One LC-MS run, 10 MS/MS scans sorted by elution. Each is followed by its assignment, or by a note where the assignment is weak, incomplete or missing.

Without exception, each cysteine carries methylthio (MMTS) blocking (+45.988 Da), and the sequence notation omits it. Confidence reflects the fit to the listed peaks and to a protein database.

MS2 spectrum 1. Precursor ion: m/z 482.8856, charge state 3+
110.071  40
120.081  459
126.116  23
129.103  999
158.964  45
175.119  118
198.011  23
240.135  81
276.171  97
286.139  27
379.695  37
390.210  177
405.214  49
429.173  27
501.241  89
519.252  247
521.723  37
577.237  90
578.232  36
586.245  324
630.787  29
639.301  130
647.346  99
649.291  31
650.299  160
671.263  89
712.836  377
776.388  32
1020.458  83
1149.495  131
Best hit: FKEEDEKESQR + a sodium ion in place of a proton (+21.982 Da) (site open)
Estimated confidence: highly likely, 90%
What each peak is: imm. F 120.081, y1 175.119, b2 276.171, y6-H2O++ 379.695, y3 390.210, b3 405.214, y4-H2O 501.241, y4 519.252, y8++ 521.723, y9-H2O++ 577.237, y9++ 586.245, y5 647.346, y10++ 650.299, b5 671.263, y6 776.388

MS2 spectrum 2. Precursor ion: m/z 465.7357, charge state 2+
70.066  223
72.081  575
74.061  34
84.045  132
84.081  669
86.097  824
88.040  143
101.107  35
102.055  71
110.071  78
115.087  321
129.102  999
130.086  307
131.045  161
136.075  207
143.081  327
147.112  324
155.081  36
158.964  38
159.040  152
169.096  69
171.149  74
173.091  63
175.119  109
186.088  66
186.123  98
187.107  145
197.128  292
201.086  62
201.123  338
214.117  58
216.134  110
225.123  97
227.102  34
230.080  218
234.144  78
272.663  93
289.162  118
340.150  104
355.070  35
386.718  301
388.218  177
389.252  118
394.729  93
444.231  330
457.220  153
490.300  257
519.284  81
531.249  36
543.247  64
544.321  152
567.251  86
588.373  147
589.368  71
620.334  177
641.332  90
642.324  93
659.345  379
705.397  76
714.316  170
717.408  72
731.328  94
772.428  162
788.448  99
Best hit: (+43.01)-DLDRPGSK
Estimated confidence: highly likely, 90%
Theoretical neutral mass: 929.4567 Da
Bonds covered: 6 of 7
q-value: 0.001
Order taken from the database: P5-G6
What each peak is: imm. P 70.066, imm. K-NH3 84.081, imm. L/I 86.097, imm. D 88.040, imm. K 101.107, y1-H2O 129.102, y1-NH3 130.086, a1 131.045, y1 147.112, b1 159.040, y2-H2O 216.134, y2 234.144, y5++ 272.663, y7++ 386.718, y4 388.218, parent-NH3++ 457.220, b4 543.247, y5 544.321, y6-H2O 641.332, y6-NH3 642.324, y6 659.345, y7 772.428

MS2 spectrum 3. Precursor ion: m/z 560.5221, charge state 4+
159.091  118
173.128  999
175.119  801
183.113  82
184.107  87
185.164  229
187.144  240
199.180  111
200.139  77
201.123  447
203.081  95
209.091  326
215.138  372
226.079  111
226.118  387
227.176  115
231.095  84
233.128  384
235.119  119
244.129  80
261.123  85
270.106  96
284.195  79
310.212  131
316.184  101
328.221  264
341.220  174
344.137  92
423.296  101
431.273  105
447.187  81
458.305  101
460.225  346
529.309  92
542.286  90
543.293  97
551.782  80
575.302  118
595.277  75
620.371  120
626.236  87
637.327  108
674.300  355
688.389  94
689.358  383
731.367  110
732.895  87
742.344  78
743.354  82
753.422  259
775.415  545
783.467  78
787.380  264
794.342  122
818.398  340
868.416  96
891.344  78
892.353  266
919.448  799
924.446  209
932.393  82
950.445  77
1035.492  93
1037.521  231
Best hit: DKPYFDAEHVIHISHGW(+31.99)R
Estimated confidence: less likely, 35%
What each peak is: imm. W 159.091, y1 175.119, b2-H2O 226.118, b2 244.129, y10++ 637.327, y5 674.300, y6 787.380, b14-NH3++ 818.398, y14++ 868.416, y7 924.446, y8 1037.521

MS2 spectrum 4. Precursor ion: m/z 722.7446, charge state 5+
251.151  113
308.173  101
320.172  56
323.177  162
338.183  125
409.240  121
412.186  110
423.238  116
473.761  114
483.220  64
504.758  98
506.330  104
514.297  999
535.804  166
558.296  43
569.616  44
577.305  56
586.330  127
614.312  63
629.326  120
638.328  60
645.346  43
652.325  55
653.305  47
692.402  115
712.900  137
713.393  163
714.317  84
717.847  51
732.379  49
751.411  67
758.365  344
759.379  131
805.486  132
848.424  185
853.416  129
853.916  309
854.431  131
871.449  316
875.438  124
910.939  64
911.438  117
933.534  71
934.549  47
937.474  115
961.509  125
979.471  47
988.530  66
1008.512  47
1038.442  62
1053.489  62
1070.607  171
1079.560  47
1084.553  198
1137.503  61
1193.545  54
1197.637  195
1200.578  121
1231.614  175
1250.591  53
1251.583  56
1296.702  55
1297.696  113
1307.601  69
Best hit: SLHKEHLTEGGNMAFHNHLN(+0.98)DFAHIEDPLER
Estimated confidence: about even, 45%
Runners-up: SLHKEHLTEGGNMAFHN(+0.98)HLNDFAHIEDPLER - about even, 45%
What each peak is for the leading candidate: int(LH) 251.151, b3-H2O 320.172, b3 338.183, b7++ 423.238, b8++ 473.761, y8++ 504.758, y4 514.297, y14+++ 569.616, b5-H2O 577.305, y5 629.326, b12++ 652.325, y16+++ 653.305, b13++ 717.847, b6 732.379, y6 758.365, y14++ 853.916, y7-NH3 854.431, y7 871.449, y15++ 910.939, y15++ iso1 911.438, y16++ 979.471, y8 1008.512, y9 1079.560

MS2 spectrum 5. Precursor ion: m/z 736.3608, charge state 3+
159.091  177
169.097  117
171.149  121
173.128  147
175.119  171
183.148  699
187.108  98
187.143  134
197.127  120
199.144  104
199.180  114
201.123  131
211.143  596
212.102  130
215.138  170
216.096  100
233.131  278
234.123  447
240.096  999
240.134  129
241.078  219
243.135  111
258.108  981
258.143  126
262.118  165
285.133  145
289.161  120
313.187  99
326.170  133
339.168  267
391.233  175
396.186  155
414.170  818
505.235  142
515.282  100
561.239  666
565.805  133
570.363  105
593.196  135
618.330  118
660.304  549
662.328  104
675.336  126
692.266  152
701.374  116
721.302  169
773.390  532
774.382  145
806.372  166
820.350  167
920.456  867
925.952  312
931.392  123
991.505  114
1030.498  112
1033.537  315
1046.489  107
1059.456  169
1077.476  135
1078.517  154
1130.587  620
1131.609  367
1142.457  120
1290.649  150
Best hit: EQVGCKEEKPLFLVFHGGSG
Estimated confidence: highly likely, 90%
Theoretical neutral mass: 2206.0551 Da
Bonds covered: 9 of 19
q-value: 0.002
Specificity: one end was not made by the enzyme
Order taken from the database: E1-Q2, G4-K9, H16-G20
What each peak is: int(PL-CO) 183.148, int(PL) 211.143, b2-H2O 240.096, int(KE-H2O) 240.134, b2-NH3 241.078, b2 258.108, int(KE) 258.143, int(FH) 285.133, b3-H2O 339.168, b4-H2O 396.186, y5 414.170, int(KEEK) 515.282, y6 561.239, y11++ 565.805, int(PLFLV) 570.363, y7 660.304, y8 773.390, b13++ 774.382, y9 920.456, y17++ 925.952, y19-H2O++ 1030.498, y10 1033.537, b9-H2O 1059.456, b9 1077.476, y11 1130.587

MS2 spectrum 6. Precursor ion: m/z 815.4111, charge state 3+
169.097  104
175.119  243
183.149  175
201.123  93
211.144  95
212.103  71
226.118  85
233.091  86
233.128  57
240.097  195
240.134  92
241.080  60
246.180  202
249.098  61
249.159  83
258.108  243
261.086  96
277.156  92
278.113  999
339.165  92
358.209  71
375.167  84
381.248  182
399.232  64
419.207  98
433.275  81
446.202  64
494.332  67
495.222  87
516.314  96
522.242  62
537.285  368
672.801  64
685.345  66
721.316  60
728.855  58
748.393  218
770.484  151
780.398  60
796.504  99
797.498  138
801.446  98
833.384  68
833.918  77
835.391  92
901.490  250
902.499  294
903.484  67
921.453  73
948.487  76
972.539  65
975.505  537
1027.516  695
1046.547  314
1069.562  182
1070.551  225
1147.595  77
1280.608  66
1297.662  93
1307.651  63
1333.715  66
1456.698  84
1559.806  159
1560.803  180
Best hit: YNLPN(+0.98)GGPAPESVTNAIWEASKK
Estimated confidence: highly likely, 90%
Theoretical neutral mass: 2443.2020 Da
Bonds covered: 8 of 22
Order taken from the database: Y1-N2, P4-A9, P10-E11, S12-V13, N15-I17, W18-E19, A20-K23
What each peak is: int(GGP) 212.103, int(GPA) 226.118, b2-NH3 261.086, b2 278.113, y4 433.275, y20+++ 685.345, y6 748.393, y14++ 780.398, y20++ 1027.516, y9 1046.547, y10 1147.595, y12 1333.715, y14 1559.806, y14 iso1 1560.803

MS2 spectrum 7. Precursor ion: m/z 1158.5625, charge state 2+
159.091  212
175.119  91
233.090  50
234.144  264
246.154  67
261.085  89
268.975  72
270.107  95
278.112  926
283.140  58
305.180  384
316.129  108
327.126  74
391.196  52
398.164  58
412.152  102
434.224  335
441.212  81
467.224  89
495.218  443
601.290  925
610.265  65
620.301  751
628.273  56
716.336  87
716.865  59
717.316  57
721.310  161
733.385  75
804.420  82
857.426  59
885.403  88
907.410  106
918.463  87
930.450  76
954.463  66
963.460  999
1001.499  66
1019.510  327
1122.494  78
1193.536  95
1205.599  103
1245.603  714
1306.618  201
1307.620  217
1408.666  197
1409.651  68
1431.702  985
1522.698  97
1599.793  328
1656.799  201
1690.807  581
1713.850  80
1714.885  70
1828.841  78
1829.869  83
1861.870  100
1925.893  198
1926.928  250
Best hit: YNLPN(+0.98)GGPAPESVTNAIWEASK
Estimated confidence: almost certain, 98%
Theoretical neutral mass: 2315.1070 Da
Bonds covered: 14 of 21
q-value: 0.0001
Order taken from the database: Y1-N2, P4-N5, P8-A9, P10-E11, S12-V13, S21-K22
What each peak is: imm. W 159.091, y2 234.144, b2-NH3 261.085, int(PN(+0.98)G) 270.107, b2 278.112, int(GGPA) 283.140, y3 305.180, int(WE) 316.129, int(PN(+0.98)GG) 327.126, b3 391.196, y4 434.224, int(PN(+0.98)GGPA) 495.218, y5 620.301, b7 717.316, y6 733.385, y7 804.420, y17++ 857.426, b9 885.403, y8 918.463, y19-H2O++ 954.463, y19++ 963.460, y9-H2O 1001.499, y9 1019.510, y11 1205.599, y13 1431.702, y15 1599.793, y17 1713.850

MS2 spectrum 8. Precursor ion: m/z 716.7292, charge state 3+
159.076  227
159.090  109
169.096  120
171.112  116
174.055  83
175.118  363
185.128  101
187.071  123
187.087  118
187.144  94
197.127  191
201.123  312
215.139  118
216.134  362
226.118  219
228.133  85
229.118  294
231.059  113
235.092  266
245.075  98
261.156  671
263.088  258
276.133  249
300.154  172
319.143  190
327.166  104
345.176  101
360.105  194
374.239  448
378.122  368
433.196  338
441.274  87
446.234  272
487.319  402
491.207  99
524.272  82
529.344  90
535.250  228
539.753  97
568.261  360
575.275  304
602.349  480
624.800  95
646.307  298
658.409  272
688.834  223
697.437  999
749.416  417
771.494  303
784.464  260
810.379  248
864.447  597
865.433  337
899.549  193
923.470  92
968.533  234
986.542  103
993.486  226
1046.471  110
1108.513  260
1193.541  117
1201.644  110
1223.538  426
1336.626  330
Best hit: HNNRDVEVNGLQIALDLVK isolated at M+1
Estimated confidence: more likely than not, 70%
What each peak is: b5++ 319.143, b7++ 433.196, y8-H2O++ 441.274, b9++ 539.753, b10++ 568.261, b11++ 624.800, y6 658.409, b12++ 688.834, y7 771.494, y8 899.549

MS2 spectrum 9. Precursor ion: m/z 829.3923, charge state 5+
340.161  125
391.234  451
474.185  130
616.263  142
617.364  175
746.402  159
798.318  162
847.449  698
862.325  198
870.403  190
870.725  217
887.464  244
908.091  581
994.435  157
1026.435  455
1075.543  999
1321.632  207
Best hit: KFIEVETPMMN(+0.98)VIAGGATAKPFITHHNDLDMDM(+15.99)YMR isolated at M+2
Estimated confidence: about even, 40%
Runners-up: KFIEVETPMMNVIAGGATAKPFITHHNDLDMDMYM(+15.99)R isolated at M+3 - less likely, 10%; KFIEVETPMMNVIAGGATAKPFITHHNDLDMDM(+15.99)YMR isolated at M+3 - less likely, 10%
What each peak is for the leading candidate: y4 616.263, b5 617.364, b6 746.402, y6-CH4SO 798.318, b7 847.449, y6 862.325, y16-CH4SO++ 994.435, y16++ 1026.435, b9 1075.543, b11 1321.632

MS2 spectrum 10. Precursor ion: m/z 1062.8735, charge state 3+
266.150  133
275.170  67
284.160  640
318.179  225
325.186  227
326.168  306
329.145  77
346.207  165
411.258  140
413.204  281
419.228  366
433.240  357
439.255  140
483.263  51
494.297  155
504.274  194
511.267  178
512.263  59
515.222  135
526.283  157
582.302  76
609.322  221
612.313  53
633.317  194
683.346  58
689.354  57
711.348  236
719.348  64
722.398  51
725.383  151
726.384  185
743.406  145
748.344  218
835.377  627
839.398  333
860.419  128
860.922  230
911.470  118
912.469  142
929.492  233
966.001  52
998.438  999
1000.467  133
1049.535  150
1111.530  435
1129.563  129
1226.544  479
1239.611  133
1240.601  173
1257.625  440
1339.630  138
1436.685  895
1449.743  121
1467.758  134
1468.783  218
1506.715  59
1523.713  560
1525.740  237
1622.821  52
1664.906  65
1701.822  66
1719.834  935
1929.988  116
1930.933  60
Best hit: GFLTPNLWAEQPLPVSPLDIYSDEASAQK
Estimated confidence: almost certain, 99%
Theoretical neutral mass: 3185.5921 Da
Bonds covered: 20 of 28
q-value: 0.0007
Specificity: one end was not made by the enzyme
Order taken from the database: G1-L3, P5-L7, A9-E10, P12-L13, P14-V15, Q28-K29
What each peak is: int(PVS-H2O) 266.150, y2 275.170, int(PVS) 284.160, b3 318.179, int(PNL) 325.186, int(PLD) 326.168, int(AEQ) 329.145, y3 346.207, int(SPLD) 413.204, b4 419.228, y4 433.240, int(PLDI) 439.255, int(PLPVS) 494.297, y5 504.274, int(PNLW) 511.267, int(WAEQ) 515.222, int(PNLWA) 582.302, int(PVSPLD) 609.322, b6-H2O 612.313, y6 633.317, int(PNLWAE) 711.348, b7-NH3 726.384, b7 743.406, y7 748.344, y8 835.377, y16++ 860.419, y16++ iso1 860.922, b8-H2O 911.470, b8-NH3 912.469, b8 929.492, y9 998.438, y10 1111.530, b10 1129.563, y11 1226.544, b11-H2O 1239.611, b11-NH3 1240.601, b11 1257.625, y12 1339.630, y13 1436.685, b13-H2O 1449.743, b13 1467.758, y14 1523.713, y16-H2O 1701.822, y16 1719.834, y18 1929.988

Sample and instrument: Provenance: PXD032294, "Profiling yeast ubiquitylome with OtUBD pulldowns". This sample is of Saccharomyces cerevisiae origin. The sample: material: whole cell lysate, affinity pulldown eluate; medium: YPD; time: mid-exponential phase. Proteins were cut into peptides with trypsin. For these measurements the instrument was Q Exactive.